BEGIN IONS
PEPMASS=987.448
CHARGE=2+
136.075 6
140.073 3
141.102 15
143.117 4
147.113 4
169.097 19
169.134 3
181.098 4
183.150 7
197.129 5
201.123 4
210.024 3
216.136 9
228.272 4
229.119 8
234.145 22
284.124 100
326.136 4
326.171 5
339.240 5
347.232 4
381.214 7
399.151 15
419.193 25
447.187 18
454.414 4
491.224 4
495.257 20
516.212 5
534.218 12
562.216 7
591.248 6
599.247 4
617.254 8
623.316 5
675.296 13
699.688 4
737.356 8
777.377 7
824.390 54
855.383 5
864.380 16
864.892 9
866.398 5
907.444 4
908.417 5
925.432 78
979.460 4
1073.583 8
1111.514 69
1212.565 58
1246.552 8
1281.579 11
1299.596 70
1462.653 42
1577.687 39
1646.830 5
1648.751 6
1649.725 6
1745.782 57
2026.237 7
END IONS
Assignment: IDPADYSTWTSNQNFSK
Match confidence: 99%
Elemental formula: C87H124N22O31 | Calculated monoisotopic mass: 1972.8803 Da | Intensity explained: 80% | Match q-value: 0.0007 | Protein: Carboxyl-terminal processing protease (SAMN05444388_101511, A0A1M5GQG6) | Neutral mass: 1972.881 Da
Interpreted peaks:
y1 147.113
y2 234.145
y3 381.214
y4 495.257
y5 623.316
y6 737.356
y7 824.390
y8 925.432
y9 1111.514
y10 1212.565
y11 1299.596
y12 1462.653
y13 1577.687
y15 1745.782
b2 229.119
b3 326.171
b6 675.296
y2-H2O 216.136
y8-NH3 908.417
y11-H2O 1281.579
y15-H2O²⁺ 864.380
a2 201.123
int(PA-CO) 141.102
int(PA) 169.097
int(DPA) 284.124
int(DPAD) 399.151
int(PADY) 447.187
int(PADYS) 534.218
immonium Y 136.075

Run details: The material is from Flavobacterium johnsoniae. Enzyme: trypsin. Source instrument: Q Exactive Plus. The software merged each recognised isotope cluster into one peak at charge 1.